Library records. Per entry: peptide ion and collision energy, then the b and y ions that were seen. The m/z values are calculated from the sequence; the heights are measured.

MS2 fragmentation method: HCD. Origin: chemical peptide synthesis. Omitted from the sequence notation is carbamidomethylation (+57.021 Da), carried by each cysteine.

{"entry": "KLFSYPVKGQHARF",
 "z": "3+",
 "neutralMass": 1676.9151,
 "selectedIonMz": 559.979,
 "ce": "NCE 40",
 "mz": [166.09, 242.19, 265.65, 322.19, 358.19, 389.25, 393.22, 422.23, 471.77, 520.29, 530.28, 601.83, 639.35, 645.34, 658.34, 715.36, 718.88, 775.42, 843.46, 942.53, 1039.58, 1202.64, 1289.67],
 "h": [578, 83, 36, 61, 46, 50, 175, 281, 72, 559, 229, 61, 170, 68, 153, 999, 80, 40, 676, 252, 804, 51, 51],
 "assignment": ["y1", "b2", "y4++", "y2", "y6++", "b3", "y3", "y7++", "y8++", "y9++", "y4", "y10++", "b5", "y11++", "y5", "y6", "y12++", "y13++", "y7", "y8", "y9", "y10", "y11"]}

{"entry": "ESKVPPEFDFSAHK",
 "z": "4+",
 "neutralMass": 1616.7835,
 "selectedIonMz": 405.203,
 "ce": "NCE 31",
 "mz": [147.11, 173.09, 284.17, 295.16, 345.18, 355.21, 442.24, 444.25, 539.25, 541.30, 587.78, 589.31, 704.34, 851.40, 980.45],
 "h": [999, 43, 414, 175, 68, 237, 648, 266, 469, 63, 98, 483, 550, 463, 158],
 "assignment": ["y1", "b3++", "y2", "y5++", "b3", "y3", "y4", "b4", "y9++", "b5", "y10++", "y5", "y6", "y7", "y8"]}

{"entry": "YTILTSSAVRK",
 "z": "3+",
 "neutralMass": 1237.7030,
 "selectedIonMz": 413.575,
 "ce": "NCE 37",
 "mz": [147.11, 237.16, 265.12, 280.68, 303.21, 324.20, 374.72, 378.20, 402.28, 431.26, 473.32, 491.29, 560.35, 647.38, 679.37, 748.43, 861.52],
 "h": [156, 26, 147, 39, 114, 72, 72, 18, 143, 40, 243, 18, 393, 665, 21, 999, 516],
 "assignment": ["y1", "y4++", "b2", "y5++", "y2", "y6++", "y7++", "b3", "y3", "y8++", "y4", "b4", "y5", "y6", "b6", "y7", "y8"]}

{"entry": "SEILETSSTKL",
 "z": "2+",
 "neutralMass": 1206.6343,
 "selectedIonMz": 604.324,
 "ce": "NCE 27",
 "mz": [132.10, 217.08, 260.20, 330.17, 361.24, 443.25, 448.28, 496.29, 535.31, 538.78, 572.29, 636.36, 673.34, 765.40, 878.48, 991.57, 1076.55],
 "h": [54, 894, 86, 624, 46, 125, 85, 138, 140, 11, 86, 357, 26, 768, 999, 549, 17],
 "assignment": ["y1", "b2", "y2", "b3", "y3", "b4", "y4", "y9++", "y5", "b10++", "b5", "y6", "b6", "y7", "y8", "y9", "b10"]}